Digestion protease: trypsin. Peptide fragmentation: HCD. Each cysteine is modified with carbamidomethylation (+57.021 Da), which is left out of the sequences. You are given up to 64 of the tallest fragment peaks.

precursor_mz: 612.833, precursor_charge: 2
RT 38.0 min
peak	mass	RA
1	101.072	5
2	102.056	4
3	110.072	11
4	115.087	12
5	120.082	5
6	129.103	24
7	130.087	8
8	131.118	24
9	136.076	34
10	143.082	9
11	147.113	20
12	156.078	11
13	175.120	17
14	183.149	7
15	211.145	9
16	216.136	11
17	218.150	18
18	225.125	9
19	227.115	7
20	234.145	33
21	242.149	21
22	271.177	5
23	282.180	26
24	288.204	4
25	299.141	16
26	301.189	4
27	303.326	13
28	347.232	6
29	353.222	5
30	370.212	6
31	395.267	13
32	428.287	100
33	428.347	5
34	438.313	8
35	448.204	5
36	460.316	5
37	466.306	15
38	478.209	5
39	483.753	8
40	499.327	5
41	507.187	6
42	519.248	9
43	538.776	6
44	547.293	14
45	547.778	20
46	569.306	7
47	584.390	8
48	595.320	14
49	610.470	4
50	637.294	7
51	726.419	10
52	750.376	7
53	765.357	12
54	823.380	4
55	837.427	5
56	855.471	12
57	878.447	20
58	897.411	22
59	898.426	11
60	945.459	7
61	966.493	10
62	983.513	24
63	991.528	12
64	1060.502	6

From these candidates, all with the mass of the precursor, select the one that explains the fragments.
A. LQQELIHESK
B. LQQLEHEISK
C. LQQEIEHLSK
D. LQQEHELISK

Choice D, LQQEHELISK.

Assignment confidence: 99%
Peak annotations:
234.15 y2
129.10 y1-18
983.51 y8
242.15 b2
147.11 y1
878.45 b7
547.78 y9-17^2
547.29 y9-18^2
991.53 b8
765.36 b6
855.47 y7
110.07 imm. H
216.14 y2-18
726.42 y6
966.49 y8-17
225.13 b2-17
130.09 y1-17
483.75 y8-17^2
347.23 y3
370.21 b3
460.32 y4
101.07 imm. Q
102.06 imm. E